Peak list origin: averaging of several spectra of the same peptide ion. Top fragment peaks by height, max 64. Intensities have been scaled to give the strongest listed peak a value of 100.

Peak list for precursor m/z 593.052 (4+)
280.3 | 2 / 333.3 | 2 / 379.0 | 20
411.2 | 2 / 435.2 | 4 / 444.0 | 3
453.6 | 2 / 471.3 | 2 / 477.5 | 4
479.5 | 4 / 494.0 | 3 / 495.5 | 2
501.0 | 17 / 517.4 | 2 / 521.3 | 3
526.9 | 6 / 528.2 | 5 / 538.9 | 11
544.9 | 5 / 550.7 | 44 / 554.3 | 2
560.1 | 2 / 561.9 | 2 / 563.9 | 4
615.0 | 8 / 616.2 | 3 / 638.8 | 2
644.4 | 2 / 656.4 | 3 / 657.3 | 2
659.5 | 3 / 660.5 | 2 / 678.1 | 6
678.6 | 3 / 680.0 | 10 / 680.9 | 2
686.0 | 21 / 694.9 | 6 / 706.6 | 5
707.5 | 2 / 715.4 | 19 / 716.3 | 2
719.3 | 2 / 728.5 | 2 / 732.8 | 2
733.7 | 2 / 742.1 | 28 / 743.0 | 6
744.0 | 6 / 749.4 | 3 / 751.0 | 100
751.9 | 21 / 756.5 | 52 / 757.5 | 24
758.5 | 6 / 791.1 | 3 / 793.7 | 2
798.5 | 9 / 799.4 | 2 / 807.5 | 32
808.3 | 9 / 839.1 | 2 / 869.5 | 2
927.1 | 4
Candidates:
* GGGRPDM[Oxidation]AQAGGTDAAALPAALASVK 99%
Bonds covered: 7 of 25; Protein match: Alanine--tRNA ligase (alaS, P00957); Taxon: Escherichia coli; Residues whose order the peaks leave open: G1-G11, G12-A15, L22-K26
Explained peaks:
280.3 | 2 none / 333.3 | 2 none / 379.0 | 20 y8++
411.2 | 2 none / 435.2 | 4 none / 444.0 | 3 none
453.6 | 2 none / 471.3 | 2 none / 477.5 | 4 none
479.5 | 4 none / 494.0 | 3 none / 495.5 | 2 none
501.0 | 17 none / 517.4 | 2 y5 / 521.3 | 3 none
526.9 | 6 none / 528.2 | 5 none / 538.9 | 11 none
544.9 | 5 none / 550.7 | 44 none / 554.3 | 2 none
560.1 | 2 none / 561.9 | 2 none / 563.9 | 4 none
615.0 | 8 none / 616.2 | 3 none / 638.8 | 2 none
644.4 | 2 none / 656.4 | 3 none / 657.3 | 2 none
659.5 | 3 y7 / 660.5 | 2 none / 678.1 | 6 none
678.6 | 3 y15++ / 680.0 | 10 b15++ / 680.9 | 2 none
686.0 | 21 none / 694.9 | 6 none / 706.6 | 5 none
707.5 | 2 none / 715.4 | 19 b16++ / 716.3 | 2 none
719.3 | 2 none / 728.5 | 2 none / 732.8 | 2 none
733.7 | 2 none / 742.1 | 28 b17-H2O++ or y17++ / 743.0 | 6 none
744.0 | 6 none / 749.4 | 3 none / 751.0 | 100 b17++
751.9 | 21 none / 756.5 | 52 y8 / 757.5 | 24 y8 isotope
758.5 | 6 none / 791.1 | 3 none / 793.7 | 2 none
798.5 | 9 b18-H2O++ / 799.4 | 2 none / 807.5 | 32 b18++
808.3 | 9 none / 839.1 | 2 none / 869.5 | 2 y9
927.1 | 4 b21++

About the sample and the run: The sample comes from Escherichia coli. Note that fragmentation was by CID. The fragment scans are low resolution (about ±0.5 m/z).